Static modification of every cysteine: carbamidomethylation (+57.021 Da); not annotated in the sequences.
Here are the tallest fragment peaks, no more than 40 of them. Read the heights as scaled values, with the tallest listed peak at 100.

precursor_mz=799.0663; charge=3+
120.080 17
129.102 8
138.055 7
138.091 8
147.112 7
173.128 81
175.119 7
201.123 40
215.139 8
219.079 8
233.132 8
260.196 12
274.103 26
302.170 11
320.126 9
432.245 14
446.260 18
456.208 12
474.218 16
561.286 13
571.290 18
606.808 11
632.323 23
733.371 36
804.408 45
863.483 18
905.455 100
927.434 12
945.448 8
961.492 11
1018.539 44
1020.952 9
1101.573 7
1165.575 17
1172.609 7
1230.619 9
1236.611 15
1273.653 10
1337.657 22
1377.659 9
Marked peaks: y1-H2O (129.102) | y1 (147.112) | a2 (173.128) | b2 (201.123) | internal-LT (215.139) | internal-AM(+15.99) (219.079) | y2 (260.196) | internal-TGD (274.103) | b3 (302.170) | internal-TAM(+15.99) (320.126) | y4 (446.260) | b5-H2O (456.208) | b5 (474.218) | y5 (561.286) | y6 (632.323) | y7 (733.371) | y8 (804.408) | y9 (905.455) | b10-H2O (927.434) | b10 (945.448) | y19^2+ (961.492) | y10 (1018.539) | y11-CH4SO (1101.573) | y11 (1165.575) | y12-CH4SO (1172.609) | b13 (1230.619) | y12 (1236.611) | y13-CH4SO (1273.653) | y13 (1337.657) | b14 (1377.659)
Candidate: SLTGDPATTTITAM(+15.99)ITATADGELK
Estimated confidence: 0.99
Other candidates: none
Modified residues: oxidation on M14
Molecular formula: C100H171N25O40S
Theoretical neutral mass: 2394.1836 Da
Precursor mass error: -2.7 ppm
Explained intensity: 85%
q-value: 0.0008
Neutral mass: 2394.177 Da

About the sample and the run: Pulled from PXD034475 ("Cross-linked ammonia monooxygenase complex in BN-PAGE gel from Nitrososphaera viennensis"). Sample origin: Nitrososphaera viennensis EN76. Recorded for this sample: strain: EN76; material: membrane protein complex (ammonia monooxygenase band); treatment: DSSO cross-linking; medium: freshwater medium with ammonium chloride and pyruvate, continuous culture; extract: DDM membrane extract, BN-PAGE band 7. Digest: trypsin. These are HCD spectra acquired on Q Exactive HF.